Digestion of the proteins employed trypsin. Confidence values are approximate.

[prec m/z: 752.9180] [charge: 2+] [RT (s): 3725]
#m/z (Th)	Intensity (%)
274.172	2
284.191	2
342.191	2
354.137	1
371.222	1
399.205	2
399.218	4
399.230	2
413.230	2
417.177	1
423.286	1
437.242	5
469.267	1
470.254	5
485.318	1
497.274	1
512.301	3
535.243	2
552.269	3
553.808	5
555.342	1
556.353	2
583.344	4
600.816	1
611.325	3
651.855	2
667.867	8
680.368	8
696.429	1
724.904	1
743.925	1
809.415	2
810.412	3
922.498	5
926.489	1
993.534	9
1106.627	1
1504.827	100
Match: GLLDLALEKDYVR
Confidence: 0.99
Modifications: none | Formula: C68H113N17O21 | Theoretical neutral mass: 1503.8297 Da | Share of listed intensity explained: 83% | Bonds covered: 9 of 12 | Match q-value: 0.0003 | Precursor neutral mass: 1503.821 Da | Residues whose order the peaks leave open: G1-L2, Y11-R13
Explained peaks: 1504.827 -> prec+; 993.534 -> y8+; 680.368 -> y5+; 667.867 -> y11++; 553.808 -> y9++; 437.242 -> y3+; 922.498 -> y7+; 399.218 -> b4+; 583.344 -> b6+; 552.269 -> y4+; 611.325 -> y10++; 512.301 -> b5+; 809.415 -> y6+; 535.243 -> y4-NH3+; 696.429 -> b7+; 1106.627 -> y9+; 743.925 -> prec-H2O++; 497.274 -> y8++